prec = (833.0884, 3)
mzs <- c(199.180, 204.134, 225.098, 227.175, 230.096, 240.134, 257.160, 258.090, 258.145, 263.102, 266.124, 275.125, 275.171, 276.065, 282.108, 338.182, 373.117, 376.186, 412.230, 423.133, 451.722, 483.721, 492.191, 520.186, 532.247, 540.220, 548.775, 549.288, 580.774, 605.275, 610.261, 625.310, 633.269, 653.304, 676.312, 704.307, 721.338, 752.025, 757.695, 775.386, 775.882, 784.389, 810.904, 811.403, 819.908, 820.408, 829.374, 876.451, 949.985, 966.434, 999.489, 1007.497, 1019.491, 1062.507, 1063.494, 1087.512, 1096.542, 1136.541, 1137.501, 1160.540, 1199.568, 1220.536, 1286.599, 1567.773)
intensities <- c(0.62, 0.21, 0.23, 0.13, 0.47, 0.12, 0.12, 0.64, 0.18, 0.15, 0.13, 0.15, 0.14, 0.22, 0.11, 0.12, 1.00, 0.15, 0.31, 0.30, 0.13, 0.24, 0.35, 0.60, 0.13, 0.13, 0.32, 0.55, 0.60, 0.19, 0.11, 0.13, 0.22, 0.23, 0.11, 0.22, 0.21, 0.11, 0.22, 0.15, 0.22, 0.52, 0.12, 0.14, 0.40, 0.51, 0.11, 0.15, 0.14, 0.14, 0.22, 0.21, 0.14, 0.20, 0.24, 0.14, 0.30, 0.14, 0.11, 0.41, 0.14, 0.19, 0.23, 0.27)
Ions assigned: 199.180 [a2]; 227.175 [b2]; 240.134 [int. APA]; 257.160 [y2-H2O]; 258.145 [y2-NH3]; 275.171 [y2]; 338.182 [int. ISH]; 373.117 [int. PC(cam)D]; 376.186 [int. DFI]; 412.230 [y3]; 423.133 [int. C(cam)DF]; 520.186 [int. PC(cam)DF]; 549.288 [y4]; 633.269 [int. PC(cam)DFI]; 704.307 [y6-NH3]; 721.338 [y6]; 757.695 [y20 3+]; 775.882 [y14-NH3 2+]; 784.389 [y14 2+]; 810.904 [y15-H2O 2+]; 811.403 [y15-H2O 2+ isotope]; 819.908 [y15 2+]; 820.408 [y7]; 876.451 [y16 2+]; 949.985 [y17 2+]; 1007.497 [y18 2+]; 1062.507 [y9]; 1087.512 [y19 2+]; 1199.568 [y10]; 1286.599 [y11]; 1567.773 [y14]
Proposed peptide: LIPC(cam)DFIAPAISHNQVGDHHQK
Chance of being right: 0.99
Chemical formula: C110H169N33O32S; Theoretical neutral mass: 2496.2332 Da; Matched intensity: 54%; Cleavages seen: 15 of 21; Organism: Aliivibrio salmonicida; Observed mass: 2496.243 Da

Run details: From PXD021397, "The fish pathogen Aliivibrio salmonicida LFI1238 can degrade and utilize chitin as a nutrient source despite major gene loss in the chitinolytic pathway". The origin of the sample is Aliivibrio salmonicida LFI1238. Conditions of this sample: strain: LFI1238; medium: minimal medium with 1% beta-chitin as sole carbon source; time: mid-exponential phase. Digestion: trypsin. Fragmentation by HCD; spectra measured on Q Exactive.